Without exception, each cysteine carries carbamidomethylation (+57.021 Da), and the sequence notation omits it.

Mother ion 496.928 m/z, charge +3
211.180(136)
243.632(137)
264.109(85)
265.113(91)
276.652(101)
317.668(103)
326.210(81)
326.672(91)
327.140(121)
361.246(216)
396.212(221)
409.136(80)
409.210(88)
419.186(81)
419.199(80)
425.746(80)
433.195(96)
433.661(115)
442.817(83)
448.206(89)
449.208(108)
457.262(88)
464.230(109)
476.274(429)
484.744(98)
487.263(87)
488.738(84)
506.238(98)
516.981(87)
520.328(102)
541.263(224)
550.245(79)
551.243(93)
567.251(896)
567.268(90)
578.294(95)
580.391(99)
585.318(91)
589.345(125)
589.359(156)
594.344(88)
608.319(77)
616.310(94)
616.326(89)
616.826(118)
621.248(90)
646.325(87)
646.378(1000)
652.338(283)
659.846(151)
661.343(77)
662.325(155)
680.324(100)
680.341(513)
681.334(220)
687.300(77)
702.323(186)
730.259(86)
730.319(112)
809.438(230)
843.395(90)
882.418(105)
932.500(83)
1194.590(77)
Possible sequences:
#1 LGSHN[Deamidated]GLYGLDTIK (95%)
Modified residues: deamidation on N5
Formula: C66H105N17O22
Explained intensity: 47%
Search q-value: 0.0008
Neutral mass: 1487.762 Da
Order not fixed by the main ion series: L1-G2, H4-G6, T12-K14
Assignments:
- y3, 361.246
- y7-H2O²⁺, 396.212
- int(N[Deamidated]GLY), 449.208
- y4, 476.274
- b6, 567.251
- y5, 589.359
- y11²⁺, 616.326
- y11²⁺ M+1, 616.826
- y6, 646.378
- y12²⁺, 659.846
- b7-H2O, 662.325
- b7, 680.341
- y7, 809.438
- b8, 843.395
- b9-H2O, 882.418

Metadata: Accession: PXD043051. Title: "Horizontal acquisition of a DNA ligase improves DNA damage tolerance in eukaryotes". Origin (species): Adineta vaga. Sample conditions: material: whole animal soluble protein extract. The digest was prepared with trypsin. The data come from timsTOF Pro.